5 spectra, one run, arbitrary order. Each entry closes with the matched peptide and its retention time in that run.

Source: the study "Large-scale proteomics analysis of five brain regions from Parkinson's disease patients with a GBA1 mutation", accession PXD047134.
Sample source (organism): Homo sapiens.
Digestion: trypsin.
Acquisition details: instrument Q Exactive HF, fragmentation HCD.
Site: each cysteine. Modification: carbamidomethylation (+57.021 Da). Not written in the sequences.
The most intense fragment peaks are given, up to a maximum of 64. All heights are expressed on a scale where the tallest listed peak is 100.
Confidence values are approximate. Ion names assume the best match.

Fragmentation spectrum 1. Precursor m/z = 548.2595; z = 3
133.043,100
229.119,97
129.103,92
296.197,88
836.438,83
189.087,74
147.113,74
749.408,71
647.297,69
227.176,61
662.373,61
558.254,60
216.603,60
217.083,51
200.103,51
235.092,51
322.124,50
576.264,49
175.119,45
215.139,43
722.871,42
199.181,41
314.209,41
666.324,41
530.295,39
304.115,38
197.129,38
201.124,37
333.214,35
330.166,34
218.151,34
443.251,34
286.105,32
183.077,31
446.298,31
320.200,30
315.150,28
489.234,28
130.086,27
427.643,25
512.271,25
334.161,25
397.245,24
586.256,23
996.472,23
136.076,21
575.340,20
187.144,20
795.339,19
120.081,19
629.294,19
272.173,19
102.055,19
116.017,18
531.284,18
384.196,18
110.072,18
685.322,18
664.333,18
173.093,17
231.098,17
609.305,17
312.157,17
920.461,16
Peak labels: {"y(1) +K": 147.113, "y(3) +SV": 333.214, "y(4) +I": 446.298, "y(5) +E": 575.340, "y(6) +S": 662.373, "y(7) +S": 749.408, "y(8) +S": 836.438, "y(9) +C": 996.472, "b(5)": 489.234, "b(6) +S": 576.264, "b(7) +A": 647.297, "y(1)-H2O": 129.103, "y(1)-NH3": 130.086, "y(4)-NH3²⁺": 215.139, "b(6)-H2O": 558.254, "b(7)-H2O": 629.294, "b(7)-H2O²⁺": 315.150, "SSE-H2O internal": 286.105, "SSE internal": 304.115, "SEI-H2O internal": 312.157, "SEI internal": 330.166, "imm. E": 102.055, "imm. C(cam)": 133.043}
Possible identities:
1. KSSDASACSSSEISVK	almost certain, 99%
Eluted at 34.4 min

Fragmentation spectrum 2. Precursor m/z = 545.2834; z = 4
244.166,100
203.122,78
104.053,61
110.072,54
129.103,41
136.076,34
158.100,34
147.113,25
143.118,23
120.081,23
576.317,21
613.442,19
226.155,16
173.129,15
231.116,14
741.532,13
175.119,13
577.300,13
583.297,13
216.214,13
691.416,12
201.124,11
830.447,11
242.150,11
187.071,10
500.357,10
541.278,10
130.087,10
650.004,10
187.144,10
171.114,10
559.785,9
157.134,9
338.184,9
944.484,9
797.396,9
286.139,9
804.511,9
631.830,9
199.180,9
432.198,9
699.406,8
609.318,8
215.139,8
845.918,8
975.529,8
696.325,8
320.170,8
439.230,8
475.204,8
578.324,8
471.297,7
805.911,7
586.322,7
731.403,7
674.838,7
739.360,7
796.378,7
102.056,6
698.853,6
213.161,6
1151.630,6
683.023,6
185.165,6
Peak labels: {"y(1) +K": 147.113, "y(2) +P": 244.166, "y(4) +NI": 471.297, "y(5) +D": 586.322, "y(6) +I": 699.406, "y(7) +M": 830.447, "y(8) +N": 944.484, "y(9)²⁺ +H": 541.278, "y(12)²⁺ +SLD": 698.853, "y(14)²⁺ +TL": 805.911, "y(15)³⁺ +H": 583.297, "y(17)³⁺ +SL": 650.004, "y(18)³⁺ +V": 683.023, "b(2) +MV": 231.116, "b(12)²⁺": 674.838, "y(1)-H2O": 129.103, "y(1)-NH3": 130.087, "y(2)-H2O": 226.155, "y(14)-NH3²⁺": 797.396, "a(2)": 203.122, "SL-CO internal": 173.129, "TL-CO internal": 187.144, "SL internal": 201.124, "TL internal": 215.139, "SLH-H2O internal": 320.170, "SLH internal": 338.184, "SLHT internal": 439.230, "imm. M": 104.053, "imm. H": 110.072}
Possible identities:
1. MVSLHTLSLDHNMIDNIPK	almost certain, 99%
Eluted at 132.8 min

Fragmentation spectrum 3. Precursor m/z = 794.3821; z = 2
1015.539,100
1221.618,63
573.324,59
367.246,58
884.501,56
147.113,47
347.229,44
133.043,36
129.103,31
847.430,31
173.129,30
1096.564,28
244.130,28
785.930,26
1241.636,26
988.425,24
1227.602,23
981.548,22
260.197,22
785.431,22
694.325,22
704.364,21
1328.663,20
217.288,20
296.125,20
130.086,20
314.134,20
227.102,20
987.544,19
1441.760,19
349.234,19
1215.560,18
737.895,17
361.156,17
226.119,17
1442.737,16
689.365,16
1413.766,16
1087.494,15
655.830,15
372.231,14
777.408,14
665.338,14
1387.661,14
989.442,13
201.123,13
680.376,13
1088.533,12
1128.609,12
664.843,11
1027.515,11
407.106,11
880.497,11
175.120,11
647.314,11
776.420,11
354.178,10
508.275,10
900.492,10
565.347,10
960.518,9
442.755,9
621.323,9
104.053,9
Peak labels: {"y(1) +K": 147.113, "y(4) +VYR": 565.347, "y(5) +D": 680.376, "y(7) +SL": 880.497, "y(8) +T": 981.548, "y(9) +D": 1096.564, "y(10) +M": 1227.602, "y(11) +C": 1387.661, "y(11)²⁺": 694.325, "b(2) +SL": 201.123, "b(3) +C": 361.156, "y(1)-H2O": 129.103, "y(1)-NH3": 130.086, "y(6)-NH3": 776.420, "a(2)": 173.129, "CMD internal": 407.106, "imm. M": 104.053, "imm. C(cam)": 133.043}
Possible identities:
1. SLCMDTSLDVYRK	almost certain, 99%
Looks chimeric with: LPRPPPPEMPESLK/2 at m/z 794.43, with y(2) 260.197, y(3) 347.229, b(3) 367.246, y(5) 573.324, y(6) 704.364, b(8) 884.501, b(9) 1015.539, y(9) 1027.515, y(11) 1221.618, b(11) 1241.636, b(13) 1441.760
Eluted at 94.4 min

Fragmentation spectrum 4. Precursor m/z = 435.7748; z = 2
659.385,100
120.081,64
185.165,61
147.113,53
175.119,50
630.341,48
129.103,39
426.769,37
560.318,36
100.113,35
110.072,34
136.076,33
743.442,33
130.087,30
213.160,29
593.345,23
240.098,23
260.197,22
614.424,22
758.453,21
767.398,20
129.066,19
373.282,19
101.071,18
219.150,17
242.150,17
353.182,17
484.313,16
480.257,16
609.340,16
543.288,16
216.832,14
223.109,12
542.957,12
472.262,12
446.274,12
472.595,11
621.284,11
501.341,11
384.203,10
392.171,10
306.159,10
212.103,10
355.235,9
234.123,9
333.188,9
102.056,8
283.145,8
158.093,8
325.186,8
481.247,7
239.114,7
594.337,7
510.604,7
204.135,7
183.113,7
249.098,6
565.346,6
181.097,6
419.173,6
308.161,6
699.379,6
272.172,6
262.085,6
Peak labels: {"y(1) +K": 147.113, "y(2) +L": 260.197, "y(3) +L": 373.282, "y(4) +Q": 501.341, "y(5) +L": 614.424, "y(1)-H2O": 129.103, "y(1)-NH3": 130.087, "y(4)-NH3": 484.313, "b(2)-H2O": 239.114, "b(2)-NH3": 240.098, "b(3)-NH3": 353.182, "b(4)-H2O": 480.257, "b(4)-NH3": 481.247, "b(5)-H2O": 593.345, "a(1)": 101.071, "precursor-H2O²⁺": 426.769, "LQL internal": 355.235}
Possible identities:
1. QQLQLLK	almost certain, 99%
Looks chimeric with: IVVNLTGR/2 at m/z 436.27, with y(1) 175.119, b(2) 213.160, y(3) 333.188, y(4) 446.274, y(5) 560.318, y(6) 659.385, y(7) 758.453
Eluted at 74.8 min

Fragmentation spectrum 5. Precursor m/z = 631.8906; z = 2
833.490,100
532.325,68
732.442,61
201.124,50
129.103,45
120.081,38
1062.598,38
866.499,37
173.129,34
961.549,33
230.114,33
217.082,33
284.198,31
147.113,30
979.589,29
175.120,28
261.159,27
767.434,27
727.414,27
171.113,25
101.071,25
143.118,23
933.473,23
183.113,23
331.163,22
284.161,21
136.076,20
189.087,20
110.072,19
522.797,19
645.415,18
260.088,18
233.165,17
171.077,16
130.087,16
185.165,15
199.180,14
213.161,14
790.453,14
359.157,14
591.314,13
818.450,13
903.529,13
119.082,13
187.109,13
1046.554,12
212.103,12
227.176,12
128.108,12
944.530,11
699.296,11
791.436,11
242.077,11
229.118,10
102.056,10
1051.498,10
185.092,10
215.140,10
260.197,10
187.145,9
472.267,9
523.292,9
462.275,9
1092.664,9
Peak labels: {"y(1) +K": 147.113, "y(6)": 767.434, "y(7) +V": 866.499, "y(8) +L": 979.589, "y(9) +I": 1092.664, "b(2) +GI": 171.113, "b(3) +I": 284.198, "y(1)-H2O": 129.103, "y(1)-NH3": 130.087, "a(2)": 143.118, "imm. Y": 136.076}
Possible identities:
1. GIILVYDITKK	almost certain, 99%
Looks chimeric with: VTTQTSLPLFR/2 at m/z 631.86, with y(1) 175.120, b(2) 201.124, y(4) 532.325, y(6) 732.442, y(7) 833.490, y(8) 961.549, y(9) 1062.598
Eluted at 117.9 min